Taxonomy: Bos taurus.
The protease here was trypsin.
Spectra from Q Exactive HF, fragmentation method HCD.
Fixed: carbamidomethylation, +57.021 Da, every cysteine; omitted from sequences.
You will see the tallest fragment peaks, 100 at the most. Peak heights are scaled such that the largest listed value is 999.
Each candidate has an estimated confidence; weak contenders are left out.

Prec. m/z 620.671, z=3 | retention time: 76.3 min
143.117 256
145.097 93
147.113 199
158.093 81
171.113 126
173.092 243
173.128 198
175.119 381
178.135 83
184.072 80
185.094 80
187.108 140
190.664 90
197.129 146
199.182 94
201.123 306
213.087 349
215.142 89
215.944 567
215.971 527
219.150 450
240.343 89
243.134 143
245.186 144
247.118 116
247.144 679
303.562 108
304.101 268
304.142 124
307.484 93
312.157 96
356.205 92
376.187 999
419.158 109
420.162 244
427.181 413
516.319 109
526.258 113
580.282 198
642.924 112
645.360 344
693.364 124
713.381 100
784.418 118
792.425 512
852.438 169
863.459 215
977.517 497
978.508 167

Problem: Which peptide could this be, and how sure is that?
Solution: RGKIEEAVNAFEELVR (confident)

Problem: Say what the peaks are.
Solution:
m/z 158.09: y1-NH3
m/z 175.12: y1
m/z 219.15: b4-H2O++
m/z 516.32: y4
m/z 645.36: y5
m/z 713.38: b6
m/z 784.42: b7
m/z 792.43: y6
m/z 852.44: y15++
m/z 863.46: y7
m/z 977.52: y8

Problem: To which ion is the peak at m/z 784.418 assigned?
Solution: The peak at m/z 784.418 is b7: the first 7 residues (RGKIEEA), charge 1+.

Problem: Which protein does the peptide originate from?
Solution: Aspartyl/asparaginyl beta-hydroxylase (ASPH, Q28056), residues 350 to 365.